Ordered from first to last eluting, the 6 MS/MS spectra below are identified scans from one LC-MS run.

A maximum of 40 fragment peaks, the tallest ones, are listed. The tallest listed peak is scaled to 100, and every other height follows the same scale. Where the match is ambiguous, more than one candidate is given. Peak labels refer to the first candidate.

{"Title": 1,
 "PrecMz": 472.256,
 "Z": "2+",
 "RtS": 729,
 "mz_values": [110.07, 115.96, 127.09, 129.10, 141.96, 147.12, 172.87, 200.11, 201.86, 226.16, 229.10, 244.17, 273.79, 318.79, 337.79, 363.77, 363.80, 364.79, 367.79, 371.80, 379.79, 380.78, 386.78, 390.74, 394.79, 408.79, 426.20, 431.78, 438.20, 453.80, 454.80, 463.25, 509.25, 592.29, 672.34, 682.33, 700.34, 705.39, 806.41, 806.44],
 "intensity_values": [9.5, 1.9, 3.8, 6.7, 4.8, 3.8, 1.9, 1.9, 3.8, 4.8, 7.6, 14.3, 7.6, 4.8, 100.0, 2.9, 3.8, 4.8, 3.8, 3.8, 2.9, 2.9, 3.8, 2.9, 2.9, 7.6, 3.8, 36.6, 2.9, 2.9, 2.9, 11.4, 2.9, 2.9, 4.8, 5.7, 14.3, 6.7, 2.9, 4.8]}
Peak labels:
110.07  Imm-H
129.10  y1-H2O
147.12  y1
226.16  y2-H2O
244.17  y2
463.25  prec-H2O²⁺
672.34  a6
682.33  b6-H2O
700.34  b6
705.39  y6
806.44  y7
Best candidate: HTAQVYPK
Conf.: 0.95
Formula: C43H66N12O12; Intensity explained: 27%; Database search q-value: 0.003; Residues whose order the peaks leave open: A3-Y6

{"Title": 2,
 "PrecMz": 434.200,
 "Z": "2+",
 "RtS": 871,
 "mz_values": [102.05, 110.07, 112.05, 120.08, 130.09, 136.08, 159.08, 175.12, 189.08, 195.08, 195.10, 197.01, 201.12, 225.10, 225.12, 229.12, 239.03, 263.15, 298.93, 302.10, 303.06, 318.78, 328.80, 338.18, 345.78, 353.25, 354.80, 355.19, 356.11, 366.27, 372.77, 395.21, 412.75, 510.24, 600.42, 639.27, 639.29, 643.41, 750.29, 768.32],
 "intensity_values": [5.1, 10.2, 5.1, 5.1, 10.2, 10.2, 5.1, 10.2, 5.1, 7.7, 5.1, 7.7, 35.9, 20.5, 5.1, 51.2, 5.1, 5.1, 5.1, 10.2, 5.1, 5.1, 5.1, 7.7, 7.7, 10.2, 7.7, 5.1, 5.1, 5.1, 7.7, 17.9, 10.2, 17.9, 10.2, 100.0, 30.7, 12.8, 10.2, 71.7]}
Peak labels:
102.05  Imm-E
136.08  Imm-Y
175.12  y1
201.12  a2
229.12  b2
302.10  EDG internal
395.21  y3
510.24  y4
768.32  y6
Best candidate: VEEDGYR
Conf.: 0.95
Formula: C36H54N10O15; Intensity explained: 40%; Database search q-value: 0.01; Residues whose order the peaks leave open: G5-Y6

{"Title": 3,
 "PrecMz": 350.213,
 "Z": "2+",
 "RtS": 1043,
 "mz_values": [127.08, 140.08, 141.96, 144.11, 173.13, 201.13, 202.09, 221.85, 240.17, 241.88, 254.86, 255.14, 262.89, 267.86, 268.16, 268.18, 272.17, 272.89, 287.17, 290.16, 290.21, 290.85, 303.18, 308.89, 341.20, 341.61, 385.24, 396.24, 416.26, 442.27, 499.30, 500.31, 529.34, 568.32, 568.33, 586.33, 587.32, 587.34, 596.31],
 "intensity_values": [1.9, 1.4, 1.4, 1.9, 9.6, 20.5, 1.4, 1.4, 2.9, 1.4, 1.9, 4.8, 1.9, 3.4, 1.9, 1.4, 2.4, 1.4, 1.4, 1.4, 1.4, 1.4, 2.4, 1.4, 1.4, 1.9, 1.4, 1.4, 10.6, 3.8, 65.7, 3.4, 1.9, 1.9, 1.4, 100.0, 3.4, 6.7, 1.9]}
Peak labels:
173.13  a2
201.13  b2
255.14  y2-NH3
268.16  GLP internal
272.17  y2
341.20  prec-H2O²⁺
385.24  y3
442.27  y4
499.30  y5
500.31  y5 iso1
568.32  y6-H2O
586.33  y6
587.32  y6 iso1
587.34  y6 iso1
Best candidate: ISGGLPR
Conf.: 0.90
Formula: C30H54N10O9; Intensity explained: 81%; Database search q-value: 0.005; Residues whose order the peaks leave open: P6-R7

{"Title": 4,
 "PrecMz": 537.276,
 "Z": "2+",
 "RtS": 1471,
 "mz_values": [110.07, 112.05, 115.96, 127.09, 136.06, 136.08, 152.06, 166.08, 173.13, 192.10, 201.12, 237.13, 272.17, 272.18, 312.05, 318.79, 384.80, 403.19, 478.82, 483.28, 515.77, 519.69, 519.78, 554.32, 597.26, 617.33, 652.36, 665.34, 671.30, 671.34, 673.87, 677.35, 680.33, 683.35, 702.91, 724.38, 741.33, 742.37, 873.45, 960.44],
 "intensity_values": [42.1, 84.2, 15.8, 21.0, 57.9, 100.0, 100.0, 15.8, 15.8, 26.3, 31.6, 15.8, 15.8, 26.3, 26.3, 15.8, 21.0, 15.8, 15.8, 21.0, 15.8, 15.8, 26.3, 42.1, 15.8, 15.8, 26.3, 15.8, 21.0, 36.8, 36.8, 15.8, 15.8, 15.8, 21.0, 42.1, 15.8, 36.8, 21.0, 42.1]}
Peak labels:
173.13  a2
201.12  b2
272.18  y2
403.19  b4
671.34  y6
724.38  y7-H2O
742.37  y7
873.45  y8
960.44  y9
Best candidate: ISMANDAVPR
Conf.: 0.95
Formula: C44H76N14O15S; Intensity explained: 23%; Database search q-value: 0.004; Residues whose order the peaks leave open: N5-V8, P9-R10

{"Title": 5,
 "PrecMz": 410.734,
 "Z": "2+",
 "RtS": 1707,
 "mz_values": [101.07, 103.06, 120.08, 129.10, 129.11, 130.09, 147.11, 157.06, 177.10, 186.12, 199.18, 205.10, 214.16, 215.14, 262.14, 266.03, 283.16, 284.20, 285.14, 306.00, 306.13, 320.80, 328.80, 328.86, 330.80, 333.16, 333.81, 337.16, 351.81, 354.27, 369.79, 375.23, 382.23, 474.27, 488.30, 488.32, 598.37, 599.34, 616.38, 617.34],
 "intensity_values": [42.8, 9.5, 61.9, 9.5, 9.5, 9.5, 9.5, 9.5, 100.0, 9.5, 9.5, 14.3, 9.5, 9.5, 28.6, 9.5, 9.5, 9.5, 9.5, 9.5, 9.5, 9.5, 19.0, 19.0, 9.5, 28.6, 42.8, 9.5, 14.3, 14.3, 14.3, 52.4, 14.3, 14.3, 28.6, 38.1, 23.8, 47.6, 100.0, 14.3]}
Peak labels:
101.07  Imm-Q
120.08  Imm-F
129.10  y1-H2O
130.09  y1-NH3
147.11  y1
177.10  a2
205.10  b2
262.14  y2
333.16  b3
375.23  y3
382.23  y6²⁺
488.30  y4
598.37  y5-H2O
599.34  y5-NH3
616.38  y5
Best candidate: GFQIIDK
Conf.: 0.95
Formula: C38H61N9O11; Intensity explained: 63%; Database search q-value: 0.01; Residues whose order the peaks leave open: none

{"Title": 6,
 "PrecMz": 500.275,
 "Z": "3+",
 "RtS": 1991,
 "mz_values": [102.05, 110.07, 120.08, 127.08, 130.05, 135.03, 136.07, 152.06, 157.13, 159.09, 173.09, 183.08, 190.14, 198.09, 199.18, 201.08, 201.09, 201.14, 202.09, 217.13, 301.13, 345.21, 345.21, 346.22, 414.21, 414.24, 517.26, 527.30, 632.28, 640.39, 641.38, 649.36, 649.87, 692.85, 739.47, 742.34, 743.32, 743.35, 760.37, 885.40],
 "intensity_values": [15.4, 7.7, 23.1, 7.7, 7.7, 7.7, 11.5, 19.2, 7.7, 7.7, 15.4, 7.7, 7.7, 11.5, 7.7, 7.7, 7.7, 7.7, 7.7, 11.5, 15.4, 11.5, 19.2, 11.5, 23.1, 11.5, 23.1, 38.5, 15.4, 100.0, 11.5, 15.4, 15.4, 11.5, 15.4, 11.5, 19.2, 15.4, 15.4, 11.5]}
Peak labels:
110.07  Imm-H
301.13  b2
345.21  y3
414.21  b3
517.26  y5
527.30  b4
632.28  y6
640.39  b5
641.38  b5 iso1
739.47  b6
742.34  y7-H2O
743.32  y7-NH3
760.37  y7
Best candidate: YHLIIVQDGDPTK
Conf.: 0.95
Formula: C68H107N17O21; Intensity explained: 51%; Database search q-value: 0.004; Residues whose order the peaks leave open: Y1-H2, G9-D10, P11-K13

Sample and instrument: Sample organism: Cannabis sativa. Recorded for this sample: material: hypocotyl; treatment: control. For digestion, trypsin was used. Acquired on TripleTOF 6600 with CID.